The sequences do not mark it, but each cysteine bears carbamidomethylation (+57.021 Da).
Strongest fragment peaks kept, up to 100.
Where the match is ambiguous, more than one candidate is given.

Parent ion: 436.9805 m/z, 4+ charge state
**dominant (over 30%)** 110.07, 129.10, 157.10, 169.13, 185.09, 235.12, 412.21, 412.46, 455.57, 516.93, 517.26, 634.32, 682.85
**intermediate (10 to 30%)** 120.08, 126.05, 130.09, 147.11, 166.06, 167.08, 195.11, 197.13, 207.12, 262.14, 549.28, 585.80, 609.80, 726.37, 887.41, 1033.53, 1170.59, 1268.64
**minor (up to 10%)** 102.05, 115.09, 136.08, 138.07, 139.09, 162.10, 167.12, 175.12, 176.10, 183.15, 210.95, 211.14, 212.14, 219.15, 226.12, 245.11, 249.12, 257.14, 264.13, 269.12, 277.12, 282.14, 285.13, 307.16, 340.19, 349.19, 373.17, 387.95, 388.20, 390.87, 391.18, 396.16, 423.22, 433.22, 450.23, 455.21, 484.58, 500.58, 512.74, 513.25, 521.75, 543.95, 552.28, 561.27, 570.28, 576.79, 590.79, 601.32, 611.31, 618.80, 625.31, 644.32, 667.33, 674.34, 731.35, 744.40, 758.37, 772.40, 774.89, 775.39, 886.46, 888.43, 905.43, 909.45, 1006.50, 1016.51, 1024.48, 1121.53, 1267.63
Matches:
* VPPSPPHFERPLEDK	99%
Modified residues: none
Molecular formula: C80H121N21O23
Theoretical neutral mass: 1743.8944 Da
Error: -0.9 ppm
Matched intensity: 83%
Bond coverage: 12 of 14
What each peak is: 147.11: y1; 262.14: y2; 391.18: y3; 601.32: y5; 886.46: y7; 1033.53: y8; 517.26: y8^2+; 1170.59: y9; 585.80: y9^2+; 390.87: y9^3+; 1267.63: y10; 634.32: y10^2+; 423.22: y10^3+; 682.85: y11^2+; 455.57: y11^3+; 726.37: y12^2+; 484.58: y12^3+; 774.89: y13^2+; 516.93: y13^3+; 387.95: y13^4+; 549.28: y14^3+; 412.21: y14^4+; 197.13: b2; 129.10: y1-18; 130.09: y1-17; 245.11: y2-17; 373.17: y3-18; 1016.51: y8-17; 576.79: y9-18^2+; 625.31: y10-18^2+; 674.34: y11-17^2+; 169.13: a2; 157.10: int PS-28; 167.08: int PS-18; 167.12: int PP-28; 183.15: int PL-28; 185.09: int PS; 195.11: int PP; 207.12: int PH-28; 211.14: int PL; 235.12: int PH; 249.12: int FE-28; 257.14: int HF-28; 264.13: int PPS-18; 277.12: int FE; 282.14: int PPS; 285.13: int HF; 340.19: int PLE; 433.22: int FER; 455.21: int PLED; 570.28: int HFER; 667.33: int PHFER; 102.05: imm E; 110.07: imm H; 120.08: imm F; 388.20: y13^4+ M+1; 412.46: y14^4+ M+1; 775.39: y13^2+ M+1; 1268.64: y10 M+1

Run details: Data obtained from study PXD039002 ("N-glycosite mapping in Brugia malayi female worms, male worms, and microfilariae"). The sample was obtained from Brugia malayi. The sample: material: whole worms; time: adult male; treatment: PNGase F deglycosylation in 18O water; extract: total tryptic peptides (no enrichment). Digestion was done with trypsin. The spectra were recorded on Q Exactive.